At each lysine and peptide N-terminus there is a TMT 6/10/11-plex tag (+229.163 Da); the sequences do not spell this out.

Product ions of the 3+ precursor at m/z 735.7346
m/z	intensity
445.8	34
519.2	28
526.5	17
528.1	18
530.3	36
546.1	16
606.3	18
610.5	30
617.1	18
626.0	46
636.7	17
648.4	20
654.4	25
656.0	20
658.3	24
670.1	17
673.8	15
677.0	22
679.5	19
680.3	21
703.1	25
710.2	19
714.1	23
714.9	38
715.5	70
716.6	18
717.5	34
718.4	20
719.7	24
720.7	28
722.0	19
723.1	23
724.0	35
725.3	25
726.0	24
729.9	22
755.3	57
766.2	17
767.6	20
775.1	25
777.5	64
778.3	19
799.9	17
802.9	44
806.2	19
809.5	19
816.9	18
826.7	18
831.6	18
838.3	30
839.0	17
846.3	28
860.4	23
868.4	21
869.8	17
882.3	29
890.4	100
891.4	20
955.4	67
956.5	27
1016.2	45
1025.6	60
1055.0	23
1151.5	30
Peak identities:
m/z 526.5: y4
m/z 654.4: y5
m/z 755.3: y6
m/z 868.4: y7
m/z 955.4: y8
m/z 528.1: y9 2+
m/z 658.3: y11 2+
m/z 714.9: y12 2+
m/z 648.4: b4
m/z 777.5: b5
m/z 890.4: b6
m/z 1151.5: b8
m/z 626.0: b9 2+
m/z 726.0: b11 2+
m/z 1016.2: b16 2+
m/z 729.9: prec-H2O 3+
m/z 778.3: b5 isotope
m/z 891.4: b6 isotope
m/z 956.5: y8 isotope
Leading candidate: GTPYEIFNVSLTQTLHR
Probability: 99%
Modified residues: only the fixed ones
Elemental formula: C97[13C]4H158N25[15N]O29
Matched intensity: 38%
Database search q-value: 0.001
Order not fixed by the main ion series: G1-Y4, F7-N8, T14-H16

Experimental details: The peptides come from proteins digested with trypsin. The measurements used Orbitrap Fusion Lumos as the mass spectrometer and CID for fragmentation. Expect fragment mass errors of up to 0.5 m/z.